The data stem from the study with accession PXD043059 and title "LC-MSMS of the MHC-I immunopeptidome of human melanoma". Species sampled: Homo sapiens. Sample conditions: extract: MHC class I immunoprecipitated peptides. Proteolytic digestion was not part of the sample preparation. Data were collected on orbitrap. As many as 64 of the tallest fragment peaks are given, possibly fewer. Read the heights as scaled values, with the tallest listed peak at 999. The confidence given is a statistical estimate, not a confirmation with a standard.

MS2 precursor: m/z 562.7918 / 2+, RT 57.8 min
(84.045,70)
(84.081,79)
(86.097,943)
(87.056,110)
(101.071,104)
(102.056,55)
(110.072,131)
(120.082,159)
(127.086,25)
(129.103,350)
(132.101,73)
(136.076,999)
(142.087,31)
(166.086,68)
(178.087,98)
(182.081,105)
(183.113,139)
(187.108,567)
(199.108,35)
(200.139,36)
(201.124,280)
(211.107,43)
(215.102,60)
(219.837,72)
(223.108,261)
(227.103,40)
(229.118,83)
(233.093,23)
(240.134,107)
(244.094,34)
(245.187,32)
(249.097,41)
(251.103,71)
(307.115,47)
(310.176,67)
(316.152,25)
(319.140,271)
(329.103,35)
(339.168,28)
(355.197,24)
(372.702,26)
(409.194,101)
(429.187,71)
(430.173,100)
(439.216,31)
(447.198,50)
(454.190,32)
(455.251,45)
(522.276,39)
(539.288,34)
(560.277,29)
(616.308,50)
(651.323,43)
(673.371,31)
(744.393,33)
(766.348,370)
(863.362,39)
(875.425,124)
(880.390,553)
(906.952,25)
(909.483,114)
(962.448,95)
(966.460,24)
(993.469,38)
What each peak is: 132.10 (y1); 245.19 (y2); 409.19 (b3); 522.28 (b4); 651.32 (b5); 766.35 (b6); 880.39 (b7); 993.47 (b8); 863.36 (b7-NH3); 84.05 (immonium E-H2O); 86.10 (immonium L/I); 87.06 (immonium N); 102.06 (immonium E); 110.07 (immonium H)
Putative peptide: RHDLEDNLL, high, 99%
Mods: none
Error: +6.1 ppm
Bond coverage: 6 of 8
Protein: Sperm-associated antigen 5 (SPAG5, Q96R06)
Taxon: Homo sapiens
Measured neutral mass: 1123.569 Da
Residues the ladder does not order: R1-D3